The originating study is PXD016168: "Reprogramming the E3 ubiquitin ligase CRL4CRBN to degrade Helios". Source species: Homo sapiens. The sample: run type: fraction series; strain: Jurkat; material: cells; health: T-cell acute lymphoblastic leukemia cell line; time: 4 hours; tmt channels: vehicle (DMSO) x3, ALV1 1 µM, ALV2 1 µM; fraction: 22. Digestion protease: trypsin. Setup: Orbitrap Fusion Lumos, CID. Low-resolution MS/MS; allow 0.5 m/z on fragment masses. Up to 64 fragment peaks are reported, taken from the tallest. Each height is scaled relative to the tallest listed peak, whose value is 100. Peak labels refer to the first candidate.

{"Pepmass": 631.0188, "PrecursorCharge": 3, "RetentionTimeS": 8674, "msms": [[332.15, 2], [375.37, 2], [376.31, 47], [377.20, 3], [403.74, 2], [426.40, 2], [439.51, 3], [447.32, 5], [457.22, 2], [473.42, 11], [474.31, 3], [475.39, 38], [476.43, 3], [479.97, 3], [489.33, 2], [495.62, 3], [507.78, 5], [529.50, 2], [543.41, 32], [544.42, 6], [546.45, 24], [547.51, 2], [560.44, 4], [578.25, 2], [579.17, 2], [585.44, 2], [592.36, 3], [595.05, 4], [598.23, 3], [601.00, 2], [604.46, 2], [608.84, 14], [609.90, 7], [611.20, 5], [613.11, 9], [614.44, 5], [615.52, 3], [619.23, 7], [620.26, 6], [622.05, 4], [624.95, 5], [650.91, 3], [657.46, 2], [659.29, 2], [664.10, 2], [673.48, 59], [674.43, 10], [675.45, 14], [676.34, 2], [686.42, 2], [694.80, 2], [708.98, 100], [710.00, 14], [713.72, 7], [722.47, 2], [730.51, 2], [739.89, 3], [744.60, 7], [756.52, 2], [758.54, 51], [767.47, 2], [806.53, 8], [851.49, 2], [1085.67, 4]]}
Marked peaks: y1 at 376.31; y2 at 475.39; y3 at 546.45; y4 at 675.45; y5 at 806.53; y8²⁺ at 585.44; b4 at 722.47; b5 at 851.49; b6²⁺ at 507.78; b7 at 1085.67; b7²⁺ at 543.41; b8²⁺ at 608.84; b9²⁺ at 673.48; b10²⁺ at 708.98; b11²⁺ at 758.54; y4-H2O at 657.46; b3-NH3 at 592.36; y1 iso1 at 377.20; y2 iso1 at 476.43; y3 iso1 at 547.51; y4 iso1 at 676.34
Candidate sequences:
- [TMT6plex]-IHQ[Deamidated]IEYAMEAVK[TMT6plex] (0.95)
Mods: a TMT 6/10/11-plex tag on the N-terminus, deamidation on Q3 and a TMT 6/10/11-plex tag on K12
Molecular formula: C80[13C]8H141N17[15N]2O24S
Monoisotopic mass: 1890.0327 Da
Protein's organism: Homo sapiens
Measured neutral mass: 1890.035 Da
Residues whose order the peaks leave open: I1-I4